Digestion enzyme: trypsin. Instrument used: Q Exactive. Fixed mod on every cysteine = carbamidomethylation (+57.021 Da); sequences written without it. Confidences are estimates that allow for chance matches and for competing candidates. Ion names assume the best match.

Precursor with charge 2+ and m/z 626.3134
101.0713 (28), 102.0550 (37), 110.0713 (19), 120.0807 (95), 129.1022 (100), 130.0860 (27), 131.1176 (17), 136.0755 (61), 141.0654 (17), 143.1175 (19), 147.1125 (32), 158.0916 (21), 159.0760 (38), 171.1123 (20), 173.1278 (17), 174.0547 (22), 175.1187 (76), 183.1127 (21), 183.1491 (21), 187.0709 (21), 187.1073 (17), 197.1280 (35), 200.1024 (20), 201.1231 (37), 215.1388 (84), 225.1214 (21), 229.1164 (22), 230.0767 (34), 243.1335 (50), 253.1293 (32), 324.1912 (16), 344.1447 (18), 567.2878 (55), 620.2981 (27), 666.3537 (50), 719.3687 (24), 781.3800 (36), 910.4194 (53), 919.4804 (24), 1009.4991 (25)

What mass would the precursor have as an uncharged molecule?
1250.612 Da, i.e. (m/z − 1.00728) × 2.

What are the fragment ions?
102.0550 → a1
120.0807 → F immonium
141.0654 → int(GT-18)
158.0916 → y1-17
159.0760 → int(GT)
175.1187 → y1
201.1231 → int(VE-28)
215.1388 → a2
225.1214 → b2-18
229.1164 → int(VE)
243.1335 → b2
324.1912 → b3-18
344.1447 → int(VED)
567.2878 → y5
666.3537 → y6
781.3800 → y7
910.4194 → y8
1009.4991 → y9

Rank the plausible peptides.
1. ELVEDVGTFSR - 99%